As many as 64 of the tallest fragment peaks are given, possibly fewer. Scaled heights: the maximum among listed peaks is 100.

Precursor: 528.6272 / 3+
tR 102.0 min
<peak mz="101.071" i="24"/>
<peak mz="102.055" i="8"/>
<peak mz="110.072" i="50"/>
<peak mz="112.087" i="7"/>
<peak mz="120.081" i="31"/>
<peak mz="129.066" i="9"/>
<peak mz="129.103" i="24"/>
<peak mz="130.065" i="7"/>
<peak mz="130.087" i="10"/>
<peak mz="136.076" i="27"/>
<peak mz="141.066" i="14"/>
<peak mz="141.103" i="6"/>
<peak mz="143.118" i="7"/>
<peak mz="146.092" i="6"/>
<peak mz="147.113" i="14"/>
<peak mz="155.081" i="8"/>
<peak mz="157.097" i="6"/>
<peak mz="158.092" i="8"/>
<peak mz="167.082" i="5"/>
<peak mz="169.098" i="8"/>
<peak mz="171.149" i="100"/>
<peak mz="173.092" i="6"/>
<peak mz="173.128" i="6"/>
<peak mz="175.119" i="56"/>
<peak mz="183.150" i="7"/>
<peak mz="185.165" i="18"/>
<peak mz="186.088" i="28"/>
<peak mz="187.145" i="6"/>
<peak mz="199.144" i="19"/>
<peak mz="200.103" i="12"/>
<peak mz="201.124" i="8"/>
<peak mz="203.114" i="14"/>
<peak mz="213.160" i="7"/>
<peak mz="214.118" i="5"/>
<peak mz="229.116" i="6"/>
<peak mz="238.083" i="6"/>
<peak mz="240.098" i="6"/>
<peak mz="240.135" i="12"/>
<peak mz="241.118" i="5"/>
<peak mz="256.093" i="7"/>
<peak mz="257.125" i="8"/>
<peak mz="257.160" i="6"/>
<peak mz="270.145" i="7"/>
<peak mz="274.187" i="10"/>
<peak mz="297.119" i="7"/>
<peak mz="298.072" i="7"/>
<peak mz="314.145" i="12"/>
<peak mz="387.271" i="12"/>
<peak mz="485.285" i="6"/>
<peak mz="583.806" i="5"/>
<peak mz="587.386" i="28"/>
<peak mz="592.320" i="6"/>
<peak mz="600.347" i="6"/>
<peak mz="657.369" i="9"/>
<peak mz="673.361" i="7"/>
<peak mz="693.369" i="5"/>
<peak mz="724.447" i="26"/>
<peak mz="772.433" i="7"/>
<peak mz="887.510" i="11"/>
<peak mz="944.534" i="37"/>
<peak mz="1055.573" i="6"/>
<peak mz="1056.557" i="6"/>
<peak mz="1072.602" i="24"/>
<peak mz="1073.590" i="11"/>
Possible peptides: {"VVGGAQQGYHSLLVR": 0.99}
PTMs: none
Precursor mass error: +1.1 ppm
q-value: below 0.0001
Protein's organism: Bordetella bronchiseptica
Peak identities:
<peak mz="101.071" i="24"/> (imm Q)
<peak mz="102.055" i="8"/> (?)
<peak mz="110.072" i="50"/> (imm H)
<peak mz="112.087" i="7"/> (imm R-17)
<peak mz="120.081" i="31"/> (?)
<peak mz="129.066" i="9"/> (int GA)
<peak mz="129.103" i="24"/> (int VG-28)
<peak mz="130.065" i="7"/> (?)
<peak mz="130.087" i="10"/> (?)
<peak mz="136.076" i="27"/> (imm Y)
<peak mz="141.066" i="14"/> (?)
<peak mz="141.103" i="6"/> (?)
<peak mz="143.118" i="7"/> (?)
<peak mz="146.092" i="6"/> (?)
<peak mz="147.113" i="14"/> (?)
<peak mz="155.081" i="8"/> (?)
<peak mz="157.097" i="6"/> (int VG)
<peak mz="158.092" i="8"/> (y1-17)
<peak mz="167.082" i="5"/> (?)
<peak mz="169.098" i="8"/> (?)
<peak mz="171.149" i="100"/> (a2)
<peak mz="173.092" i="6"/> (?)
<peak mz="173.128" i="6"/> (int SL-28)
<peak mz="175.119" i="56"/> (y1)
<peak mz="183.150" i="7"/> (?)
<peak mz="185.165" i="18"/> (int LV-28)
<peak mz="186.088" i="28"/> (int QG)
<peak mz="187.145" i="6"/> (?)
<peak mz="199.144" i="19"/> (b2)
<peak mz="200.103" i="12"/> (int AQ)
<peak mz="201.124" i="8"/> (int SL)
<peak mz="203.114" i="14"/> (?)
<peak mz="213.160" i="7"/> (int LV)
<peak mz="214.118" i="5"/> (int VGG)
<peak mz="229.116" i="6"/> (?)
<peak mz="238.083" i="6"/> (?)
<peak mz="240.098" i="6"/> (?)
<peak mz="240.135" i="12"/> (?)
<peak mz="241.118" i="5"/> (?)
<peak mz="256.093" i="7"/> (?)
<peak mz="257.125" i="8"/> (int QQ)
<peak mz="257.160" i="6"/> (y2-17)
<peak mz="270.145" i="7"/> (?)
<peak mz="274.187" i="10"/> (y2)
<peak mz="297.119" i="7"/> (?)
<peak mz="298.072" i="7"/> (?)
<peak mz="314.145" i="12"/> (int QQG)
<peak mz="387.271" i="12"/> (y3)
<peak mz="485.285" i="6"/> (?)
<peak mz="583.806" i="5"/> (?)
<peak mz="587.386" i="28"/> (y5)
<peak mz="592.320" i="6"/> (y10-17^2)
<peak mz="600.347" i="6"/> (?)
<peak mz="657.369" i="9"/> (?)
<peak mz="673.361" i="7"/> (?)
<peak mz="693.369" i="5"/> (y13^2)
<peak mz="724.447" i="26"/> (y6)
<peak mz="772.433" i="7"/> (?)
<peak mz="887.510" i="11"/> (y7)
<peak mz="944.534" i="37"/> (y8)
<peak mz="1055.573" i="6"/> (y9-17)
<peak mz="1056.557" i="6"/> (?)
<peak mz="1072.602" i="24"/> (?)
<peak mz="1073.590" i="11"/> (?)

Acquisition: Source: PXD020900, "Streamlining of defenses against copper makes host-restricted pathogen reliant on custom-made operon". Species of origin: Bordetella bronchiseptica. Protease used: trypsin. The instrument was Q Exactive.